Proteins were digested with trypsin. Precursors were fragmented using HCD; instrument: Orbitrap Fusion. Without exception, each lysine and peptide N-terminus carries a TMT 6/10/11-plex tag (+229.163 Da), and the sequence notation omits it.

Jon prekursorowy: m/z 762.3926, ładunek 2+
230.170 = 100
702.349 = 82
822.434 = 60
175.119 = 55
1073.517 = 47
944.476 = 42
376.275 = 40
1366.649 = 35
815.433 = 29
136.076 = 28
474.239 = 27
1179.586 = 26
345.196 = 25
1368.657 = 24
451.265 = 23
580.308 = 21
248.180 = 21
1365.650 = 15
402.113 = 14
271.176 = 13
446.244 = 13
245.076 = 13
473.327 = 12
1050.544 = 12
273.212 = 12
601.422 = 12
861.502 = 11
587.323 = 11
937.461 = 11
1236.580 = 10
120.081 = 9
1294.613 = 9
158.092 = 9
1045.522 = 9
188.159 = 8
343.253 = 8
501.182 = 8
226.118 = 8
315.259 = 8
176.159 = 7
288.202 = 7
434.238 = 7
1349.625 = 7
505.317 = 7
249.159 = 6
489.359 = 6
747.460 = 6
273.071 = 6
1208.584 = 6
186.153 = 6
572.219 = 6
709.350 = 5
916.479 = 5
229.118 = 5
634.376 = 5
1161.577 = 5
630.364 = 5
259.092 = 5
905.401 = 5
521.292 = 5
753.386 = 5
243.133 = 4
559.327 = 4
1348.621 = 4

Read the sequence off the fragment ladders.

For the precursor at m/z 762.3926 in charge state 2+, the neutral mass is 1522.771 Da.

Reading the y ions from the C-terminus, with water plus a proton (19.018) as the start:
y1 175.119: +156.101 = R
y2 288.202: +113.083 = L/I
y3 451.265: +163.063 = Y
y4 580.308: +129.043 = E
y5 709.350: +129.042 = E
y6 822.434: +113.084 = L/I
y7 937.461: +115.027 = D
y8 1050.544: +113.083 = L/I
y9 1179.586: +129.042 = E
Taking the last y ion from MH+ leaves 344.19 = D with the terminal +229.16

Beginning at a proton (1.007), read the b ions from the N-terminus:
b1 345.196: +344.189 = D with the terminal +229.16
b2 474.239: +129.043 = E
b3 587.323: +113.084 = L/I
b4 702.349: +115.026 = D
b5 815.433: +113.084 = L/I
b6 944.476: +129.043 = E
b7 1073.517: +129.041 = E
b8 1236.580: +163.063 = Y
Delta (MH+ - H2O - last b): 269.19 = a gap, perhaps L/I + R

Answer: the peptide is DELDLEEYLR, with calculated mass 1522.772 Da. Telling L from I takes more than these masses.

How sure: 99%
Fragment assignments: [(230.17, "cleaved tag"), (702.35, "b4"), (822.43, "y6"), (175.12, "y1"), (1073.52, "b7"), (944.48, "b6"), (815.43, "b5"), (136.08, "immonium Y"), (474.24, "b2"), (1179.59, "y9"), (345.20, "b1"), (451.27, "y3"), (580.31, "y4"), (271.18, "y2-17"), (446.24, "a2"), (1050.54, "y8"), (587.32, "b3"), (937.46, "y7"), (1236.58, "b8"), (158.09, "y1-17"), (1045.52, "a7"), (288.20, "y2"), (434.24, "y3-17"), (1208.58, "a8"), (709.35, "y5"), (916.48, "a6"), (229.12, "int(LD)"), (1161.58, "y9-18"), (259.09, "int(EE)"), (753.39, "p-18^2"), (243.13, "int(EL)"), (559.33, "a3")]